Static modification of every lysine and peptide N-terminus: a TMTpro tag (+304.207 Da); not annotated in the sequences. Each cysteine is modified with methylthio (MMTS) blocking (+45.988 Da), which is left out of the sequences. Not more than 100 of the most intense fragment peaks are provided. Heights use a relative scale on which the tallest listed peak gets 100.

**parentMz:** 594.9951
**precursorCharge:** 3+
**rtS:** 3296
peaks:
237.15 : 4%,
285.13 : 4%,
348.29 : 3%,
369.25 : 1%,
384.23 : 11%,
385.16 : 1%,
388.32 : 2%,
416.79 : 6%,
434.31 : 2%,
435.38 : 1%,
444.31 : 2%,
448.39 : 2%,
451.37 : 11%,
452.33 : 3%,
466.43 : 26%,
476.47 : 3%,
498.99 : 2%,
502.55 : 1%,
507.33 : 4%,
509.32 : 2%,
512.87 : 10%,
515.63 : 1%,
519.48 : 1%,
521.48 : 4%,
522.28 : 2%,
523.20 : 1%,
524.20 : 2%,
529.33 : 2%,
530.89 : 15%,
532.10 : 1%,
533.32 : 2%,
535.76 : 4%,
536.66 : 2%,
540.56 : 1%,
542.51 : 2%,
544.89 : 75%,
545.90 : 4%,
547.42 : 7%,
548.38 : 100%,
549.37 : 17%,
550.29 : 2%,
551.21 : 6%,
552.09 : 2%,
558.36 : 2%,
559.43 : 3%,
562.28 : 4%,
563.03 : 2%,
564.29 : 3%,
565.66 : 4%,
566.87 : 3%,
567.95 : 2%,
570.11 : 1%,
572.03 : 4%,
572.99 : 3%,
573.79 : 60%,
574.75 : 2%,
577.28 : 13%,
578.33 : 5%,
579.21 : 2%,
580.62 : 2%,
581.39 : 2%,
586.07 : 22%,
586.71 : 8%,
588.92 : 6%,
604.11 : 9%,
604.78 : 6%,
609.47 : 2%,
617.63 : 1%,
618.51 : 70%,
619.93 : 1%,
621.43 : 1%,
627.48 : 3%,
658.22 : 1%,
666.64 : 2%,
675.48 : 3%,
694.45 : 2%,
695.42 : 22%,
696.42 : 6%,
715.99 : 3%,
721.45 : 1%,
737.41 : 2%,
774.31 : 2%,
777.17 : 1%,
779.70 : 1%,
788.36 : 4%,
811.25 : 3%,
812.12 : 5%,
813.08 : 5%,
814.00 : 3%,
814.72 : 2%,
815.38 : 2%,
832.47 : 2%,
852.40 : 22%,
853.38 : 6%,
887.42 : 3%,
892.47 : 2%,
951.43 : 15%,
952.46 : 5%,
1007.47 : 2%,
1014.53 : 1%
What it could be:
#1 EM[+15.9949]GVDVHFPK - 99%
Mods: oxidation on M2; Precursor error: +0.2 ppm; Cleavages seen: 8 of 9; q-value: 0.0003; Protein match: Neuroblast differentiation-associated protein AHNAK (AHNAK, Q09666); Measured neutral mass: 1781.963 Da
Assignments: 451.37 y1+; 548.38 y2+; 695.42 y3+; 466.43 y5++; 573.79 y7++; 675.48 y9++; 737.41 b4+; 852.40 b5+; 951.43 b6+; 544.89 b7++; 618.51 b8++; 452.33 y1+ isotope; 549.37 y2+ isotope; 696.42 y3+ isotope; 853.38 b5+ isotope; 952.46 b6+ isotope

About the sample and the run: Origin (species): Homo sapiens. The proteins underwent trypsin digestion. Spectra from Orbitrap Fusion Lumos, fragmentation method CID. Low-resolution MS/MS; allow 0.5 m/z on fragment masses.